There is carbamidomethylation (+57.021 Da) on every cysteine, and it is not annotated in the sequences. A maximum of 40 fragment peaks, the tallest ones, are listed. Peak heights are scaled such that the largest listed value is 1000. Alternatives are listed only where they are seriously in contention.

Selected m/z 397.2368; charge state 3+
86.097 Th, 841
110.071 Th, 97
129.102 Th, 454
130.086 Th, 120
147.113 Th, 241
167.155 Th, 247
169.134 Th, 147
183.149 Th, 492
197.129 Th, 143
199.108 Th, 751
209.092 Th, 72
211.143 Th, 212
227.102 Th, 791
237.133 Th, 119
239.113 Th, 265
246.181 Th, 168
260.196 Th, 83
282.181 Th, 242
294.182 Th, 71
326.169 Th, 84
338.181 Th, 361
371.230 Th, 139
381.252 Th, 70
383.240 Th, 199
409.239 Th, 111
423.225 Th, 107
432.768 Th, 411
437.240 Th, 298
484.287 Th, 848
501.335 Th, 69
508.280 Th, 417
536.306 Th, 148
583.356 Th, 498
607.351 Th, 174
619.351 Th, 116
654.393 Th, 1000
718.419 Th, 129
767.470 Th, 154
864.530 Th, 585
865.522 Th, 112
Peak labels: y1 (147.11), y2 (246.18), y3 (383.24), y4 (484.29), y5 (583.36), y6 (654.39), y7 (767.47), y8 (864.53), y8(2+) (432.77), b2 (197.13), b3 (326.17), b4 (423.23), b5 (536.31), y1-H2O (129.10), y1-NH3 (130.09), a2 (169.13), int. PI-CO (183.15), int. PE-CO (199.11), int. PE-H2O (209.09), int. PI (211.14), int. PE (227.10), int. HV (237.13), int. TH (239.11), int. PIA (282.18), int. VTH (338.18), int. PIAV (381.25), int. PEPI (437.24), int. PEPIA (508.28), int. PIAVTH (619.35), immonium L/I (86.10), immonium H (110.07)
Proposed sequence: VPEPIAVTHVK [0.99]
PTMs: none
Elemental formula: C55H92N14O15
Calculated mass: 1188.6867 Da
Precursor error: +1.6 ppm
Matched intensity: 90%
Bond coverage: 9 of 10
Organism: Sordaria macrospora
Neutral mass: 1188.689 Da

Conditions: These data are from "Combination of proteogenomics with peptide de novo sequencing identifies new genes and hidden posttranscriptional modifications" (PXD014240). The specimen is from Sordaria macrospora. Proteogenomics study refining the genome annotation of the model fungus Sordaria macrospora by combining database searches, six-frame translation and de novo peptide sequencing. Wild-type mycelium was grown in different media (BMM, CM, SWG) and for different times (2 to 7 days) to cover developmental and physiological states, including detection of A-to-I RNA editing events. Recorded for this sample: strain: R19027 (wild type); genotype: wild type; genome: PRJNA391581; material: mycelium; time: 7 days; medium: BMM liquid medium; method: trypsin digestion, pH 8. Enzyme used for proteolysis: trypsin.